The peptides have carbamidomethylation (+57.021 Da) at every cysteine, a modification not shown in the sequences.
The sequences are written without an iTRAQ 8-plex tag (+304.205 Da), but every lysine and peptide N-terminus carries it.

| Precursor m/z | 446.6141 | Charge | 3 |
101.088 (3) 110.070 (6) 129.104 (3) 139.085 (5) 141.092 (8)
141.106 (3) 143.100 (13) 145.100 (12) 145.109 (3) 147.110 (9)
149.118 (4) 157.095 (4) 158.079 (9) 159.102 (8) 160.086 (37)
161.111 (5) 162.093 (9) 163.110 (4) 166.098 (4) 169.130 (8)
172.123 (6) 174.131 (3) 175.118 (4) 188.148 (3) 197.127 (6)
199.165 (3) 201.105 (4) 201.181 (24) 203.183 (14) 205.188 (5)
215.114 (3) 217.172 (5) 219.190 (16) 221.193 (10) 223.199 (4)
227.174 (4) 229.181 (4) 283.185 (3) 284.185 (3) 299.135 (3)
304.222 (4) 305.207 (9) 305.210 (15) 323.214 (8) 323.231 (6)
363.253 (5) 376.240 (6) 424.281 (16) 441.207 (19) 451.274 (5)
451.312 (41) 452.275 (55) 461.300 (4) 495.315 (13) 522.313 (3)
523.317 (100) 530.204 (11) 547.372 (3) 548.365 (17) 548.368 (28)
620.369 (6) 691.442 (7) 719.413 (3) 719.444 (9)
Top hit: FAPVAPK - 99%
PTMs: only the fixed ones
Explained intensity: 43%
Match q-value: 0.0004
Protein match: Zyxin (Zyx, Q62523)
Peak assignments:
* 451.31 = y1
* 548.37 = y2
* 452.28 = b1
* 523.32 = b2
* 620.37 = b3
* 719.44 = b4
* 424.28 = a1
* 495.32 = a2
* 691.44 = a4
* 305.21 = intact tag

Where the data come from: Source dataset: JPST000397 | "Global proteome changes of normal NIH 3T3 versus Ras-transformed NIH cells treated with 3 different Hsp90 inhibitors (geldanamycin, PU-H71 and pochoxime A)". The sample was taken from Mus musculus. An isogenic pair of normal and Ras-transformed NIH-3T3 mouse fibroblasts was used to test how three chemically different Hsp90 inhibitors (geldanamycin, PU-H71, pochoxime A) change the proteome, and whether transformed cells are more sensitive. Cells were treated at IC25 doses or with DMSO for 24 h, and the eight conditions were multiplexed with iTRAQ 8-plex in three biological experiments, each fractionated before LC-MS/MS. Cleaved with trypsin. Instrument for these spectra: TripleTOF 5600.